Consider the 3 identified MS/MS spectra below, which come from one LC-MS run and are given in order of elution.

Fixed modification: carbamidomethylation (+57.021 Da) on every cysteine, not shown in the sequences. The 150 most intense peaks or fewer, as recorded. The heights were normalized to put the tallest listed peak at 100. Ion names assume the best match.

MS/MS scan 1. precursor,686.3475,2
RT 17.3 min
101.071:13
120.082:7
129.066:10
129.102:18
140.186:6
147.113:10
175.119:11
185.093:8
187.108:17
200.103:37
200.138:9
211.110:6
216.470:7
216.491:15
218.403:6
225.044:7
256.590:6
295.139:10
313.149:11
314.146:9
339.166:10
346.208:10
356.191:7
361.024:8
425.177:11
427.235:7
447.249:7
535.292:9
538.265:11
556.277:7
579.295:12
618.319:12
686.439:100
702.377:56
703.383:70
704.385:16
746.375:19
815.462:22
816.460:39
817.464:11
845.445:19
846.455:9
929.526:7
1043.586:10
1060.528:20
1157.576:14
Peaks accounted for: 101.071 (imm(Q)); 175.119 (y1+); 187.108 (a2+); 295.139 (int. PSQ-H2O); 313.149 (int. PSQ); 356.191 (int. QVQ); 579.295 (y10++); 618.319 (y5+); 746.375 (y6+); 845.445 (y7+); 846.455 (y7+ M+1); 1060.528 (y9+); 1157.576 (y10+)
Peptide call: DVPSQVQTDNIR (confidence 95%)
Measured neutral mass: 1370.680 Da

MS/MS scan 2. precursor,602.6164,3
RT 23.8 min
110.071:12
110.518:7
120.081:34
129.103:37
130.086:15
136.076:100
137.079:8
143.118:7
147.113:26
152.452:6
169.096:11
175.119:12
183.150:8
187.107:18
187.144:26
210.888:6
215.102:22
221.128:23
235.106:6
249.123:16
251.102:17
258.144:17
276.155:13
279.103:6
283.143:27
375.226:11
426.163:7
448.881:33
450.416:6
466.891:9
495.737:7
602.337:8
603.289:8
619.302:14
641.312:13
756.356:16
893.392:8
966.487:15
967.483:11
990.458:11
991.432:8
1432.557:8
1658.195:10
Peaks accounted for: 110.071 (imm(H)); 120.081 (imm(F)); 129.103 (y1-H2O+); 130.086 (y1-NH3+); 136.076 (imm(Y)); 137.079 (imm(Y) M+1); 147.113 (y1+); 187.107 (a2+); 215.102 (b2+); 235.106 (int. FS); 258.144 (y2-H2O+); 276.155 (y2+); 375.226 (y3+); 619.302 (y5+); 641.312 (y12++); 756.356 (y6+); 966.487 (y8+); 967.483 (y8+ M+1)
Peptide call: VDYFSGGNPIHEDVEK (confidence 99%)
Measured neutral mass: 1804.827 Da

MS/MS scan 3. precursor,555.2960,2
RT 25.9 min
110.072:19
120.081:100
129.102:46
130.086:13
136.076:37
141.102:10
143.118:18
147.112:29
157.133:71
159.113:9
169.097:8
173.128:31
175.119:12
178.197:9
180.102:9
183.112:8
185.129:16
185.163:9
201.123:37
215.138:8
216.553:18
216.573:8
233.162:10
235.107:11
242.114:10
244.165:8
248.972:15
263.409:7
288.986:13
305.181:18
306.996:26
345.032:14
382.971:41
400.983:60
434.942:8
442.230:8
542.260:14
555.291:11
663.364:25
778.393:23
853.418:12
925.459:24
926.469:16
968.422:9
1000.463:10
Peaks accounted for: 120.081 (imm(F)); 129.102 (y1-H2O+); 130.086 (y1-NH3+); 147.112 (y1+); 157.133 (a2+); 185.129 (b2+); 305.181 (y3+); 555.291 (precursor++); 663.364 (y7+); 778.393 (y8+); 925.459 (y9+); 926.469 (y9+ M+1)
Peptide call: ALFDSGTLGTK (confidence 90%)
Measured neutral mass: 1108.577 Da

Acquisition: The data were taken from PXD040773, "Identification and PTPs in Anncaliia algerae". Sample: Anncaliia algerae. Spores germinated 2 h at 20 °C; polar tubes sonicated and purified by centrifugation; proteins extracted (total SDS/DTT, SDS, or sequential SDS then DTT), trypsin digested; nano-LC C18, Q Exactive HF-X, data-dependent acquisition, Mascot search. Experimental condition: material: purified polar tubes from germinated spores; extract: total extract: 2.5% SDS with 100 mM DTT. Digested with trypsin. The spectra were recorded with HCD fragmentation.